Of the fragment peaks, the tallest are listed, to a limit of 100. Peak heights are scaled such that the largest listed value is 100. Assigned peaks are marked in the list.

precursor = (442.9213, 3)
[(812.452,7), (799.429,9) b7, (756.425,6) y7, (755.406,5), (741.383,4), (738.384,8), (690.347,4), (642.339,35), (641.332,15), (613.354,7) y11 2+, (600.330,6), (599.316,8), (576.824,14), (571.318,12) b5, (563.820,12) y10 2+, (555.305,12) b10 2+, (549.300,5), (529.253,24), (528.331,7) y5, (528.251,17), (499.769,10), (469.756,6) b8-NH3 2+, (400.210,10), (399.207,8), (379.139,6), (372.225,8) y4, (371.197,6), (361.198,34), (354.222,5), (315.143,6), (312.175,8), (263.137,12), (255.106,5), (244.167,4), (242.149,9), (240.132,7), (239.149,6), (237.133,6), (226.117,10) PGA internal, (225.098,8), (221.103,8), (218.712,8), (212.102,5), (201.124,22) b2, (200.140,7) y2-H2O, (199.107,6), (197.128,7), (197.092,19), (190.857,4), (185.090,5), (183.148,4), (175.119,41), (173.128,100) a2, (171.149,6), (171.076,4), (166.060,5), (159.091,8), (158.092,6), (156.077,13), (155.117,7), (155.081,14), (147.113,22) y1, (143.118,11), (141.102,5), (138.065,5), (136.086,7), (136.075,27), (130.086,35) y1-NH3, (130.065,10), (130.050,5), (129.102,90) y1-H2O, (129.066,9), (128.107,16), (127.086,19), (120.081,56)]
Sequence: TVVRDLDRPGAK
Estimated confidence: confident
Also possible: n/a
Precursor error: +0.4 ppm; Matched intensity: 36%; Cleavages seen: 7 of 11; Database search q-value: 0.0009; Measured neutral mass: 1325.742 Da; Specificity: one end was not made by the enzyme

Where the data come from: The proteins were cleaved with trypsin. Analysis was carried out on Q Exactive HF.